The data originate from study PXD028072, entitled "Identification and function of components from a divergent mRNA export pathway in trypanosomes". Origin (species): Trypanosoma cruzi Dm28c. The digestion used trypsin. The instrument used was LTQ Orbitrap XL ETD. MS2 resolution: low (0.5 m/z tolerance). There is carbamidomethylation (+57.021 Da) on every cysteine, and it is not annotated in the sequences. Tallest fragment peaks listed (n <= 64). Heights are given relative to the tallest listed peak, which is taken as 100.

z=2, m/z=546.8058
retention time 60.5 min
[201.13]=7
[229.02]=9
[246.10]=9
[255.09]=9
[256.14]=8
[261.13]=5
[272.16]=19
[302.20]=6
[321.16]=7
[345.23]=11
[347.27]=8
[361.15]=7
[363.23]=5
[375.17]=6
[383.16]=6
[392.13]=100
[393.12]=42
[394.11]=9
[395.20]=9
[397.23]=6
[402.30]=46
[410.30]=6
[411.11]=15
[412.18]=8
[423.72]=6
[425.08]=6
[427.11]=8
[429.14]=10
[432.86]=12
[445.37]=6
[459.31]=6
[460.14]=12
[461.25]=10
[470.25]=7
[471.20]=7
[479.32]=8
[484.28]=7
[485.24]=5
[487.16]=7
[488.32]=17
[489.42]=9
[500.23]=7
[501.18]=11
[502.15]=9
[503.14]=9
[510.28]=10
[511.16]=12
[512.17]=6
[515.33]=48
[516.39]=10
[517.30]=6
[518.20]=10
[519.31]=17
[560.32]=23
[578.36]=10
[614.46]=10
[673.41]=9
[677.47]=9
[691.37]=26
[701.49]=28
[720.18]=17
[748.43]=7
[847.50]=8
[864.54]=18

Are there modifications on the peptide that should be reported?
No, there is none to report.

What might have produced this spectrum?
{"DLYSVLGVAR": 0.99}

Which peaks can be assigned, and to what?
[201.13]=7 a2
[229.02]=9 n/a
[246.10]=9 y2
[255.09]=9 n/a
[256.14]=8 n/a
[261.13]=5 n/a
[272.16]=19 n/a
[302.20]=6 n/a
[321.16]=7 n/a
[345.23]=11 y3
[347.27]=8 n/a
[361.15]=7 n/a
[363.23]=5 n/a
[375.17]=6 n/a
[383.16]=6 n/a
[392.13]=100 b3
[393.12]=42 n/a
[394.11]=9 n/a
[395.20]=9 n/a
[397.23]=6 n/a
[402.30]=46 y4
[410.30]=6 n/a
[411.11]=15 n/a
[412.18]=8 n/a
[423.72]=6 n/a
[425.08]=6 n/a
[427.11]=8 n/a
[429.14]=10 n/a
[432.86]=12 y8(2+)
[445.37]=6 n/a
[459.31]=6 n/a
[460.14]=12 n/a
[461.25]=10 n/a
[470.25]=7 n/a
[471.20]=7 n/a
[479.32]=8 b4
[484.28]=7 n/a
[485.24]=5 n/a
[487.16]=7 n/a
[488.32]=17 n/a
[489.42]=9 n/a
[500.23]=7 n/a
[501.18]=11 n/a
[502.15]=9 n/a
[503.14]=9 n/a
[510.28]=10 n/a
[511.16]=12 n/a
[512.17]=6 n/a
[515.33]=48 y5
[516.39]=10 y5 M+1
[517.30]=6 n/a
[518.20]=10 n/a
[519.31]=17 n/a
[560.32]=23 b5-H2O
[578.36]=10 b5
[614.46]=10 y6
[673.41]=9 b6-H2O
[677.47]=9 n/a
[691.37]=26 b6
[701.49]=28 y7
[720.18]=17 n/a
[748.43]=7 b7
[847.50]=8 n/a
[864.54]=18 y8

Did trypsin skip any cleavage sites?
No site was missed.